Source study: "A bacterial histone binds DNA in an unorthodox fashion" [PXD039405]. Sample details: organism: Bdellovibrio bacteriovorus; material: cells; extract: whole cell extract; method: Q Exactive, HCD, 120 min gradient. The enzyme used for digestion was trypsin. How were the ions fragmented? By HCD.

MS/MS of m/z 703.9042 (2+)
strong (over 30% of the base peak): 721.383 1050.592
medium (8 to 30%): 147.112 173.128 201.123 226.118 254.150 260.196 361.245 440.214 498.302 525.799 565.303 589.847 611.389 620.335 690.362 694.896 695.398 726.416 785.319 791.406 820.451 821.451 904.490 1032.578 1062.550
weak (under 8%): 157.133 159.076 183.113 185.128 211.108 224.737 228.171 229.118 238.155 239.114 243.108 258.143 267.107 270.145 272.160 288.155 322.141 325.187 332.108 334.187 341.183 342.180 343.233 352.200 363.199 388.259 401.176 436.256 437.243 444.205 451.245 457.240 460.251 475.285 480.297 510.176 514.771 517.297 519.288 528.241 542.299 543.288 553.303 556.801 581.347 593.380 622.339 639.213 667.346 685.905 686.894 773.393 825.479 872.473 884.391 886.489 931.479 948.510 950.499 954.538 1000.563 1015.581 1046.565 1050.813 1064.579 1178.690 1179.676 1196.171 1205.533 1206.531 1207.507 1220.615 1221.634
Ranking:
1. EVKPQVDIHTLK (confidence 99%)
Mods: none
Molecular formula: C63H107N17O19
Error: +0.7 ppm
Share of listed intensity explained: 52%
Bond coverage: 9 of 11
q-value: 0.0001
From protein: Adenosylhomocysteinase (ahcY, Q6MNC0)
Position in protein: 347-358
Protein's organism: Bdellovibrio bacteriovorus
Observed mass: 1405.794 Da
Residues the ladder does not order: E1-V2, P4-Q5
Explained peaks:
y1: 147.112
a2: 201.123
b2-H2O: 211.108
int(PQ): 226.118
int(VK): 228.171
b2: 229.118
int(HT): 239.114
y2: 260.196
int(PQV): 325.187
int(IHT-H2O): 334.187
y3-H2O: 343.233
int(IHT): 352.200
y3: 361.245
b4-H2O: 436.256
b4-NH3: 437.243
int(PQVD): 440.214
y4-H2O: 480.297
y4: 498.302
y9^2+: 525.799
b5-NH3: 565.303
y10^2+: 589.847
y5-H2O: 593.380
y5: 611.389
b11-NH3^2+: 622.339
parent-H2O^2+: 694.896
parent-NH3^2+: 695.398
y6: 726.416
y7: 825.479
y9-H2O: 1032.578
b9: 1046.565
y9: 1050.592
y10: 1178.690
Likely co-fragmented peptide: IASANQVTTGVTSR, 2+, precursor 702.88. Ions: b2 185.128, b3 272.160, y3 363.199, b5 457.240, y5 519.288, y6 620.335, y7 721.383, y8 820.451, y9 948.510, y10 1062.550, y12 1220.615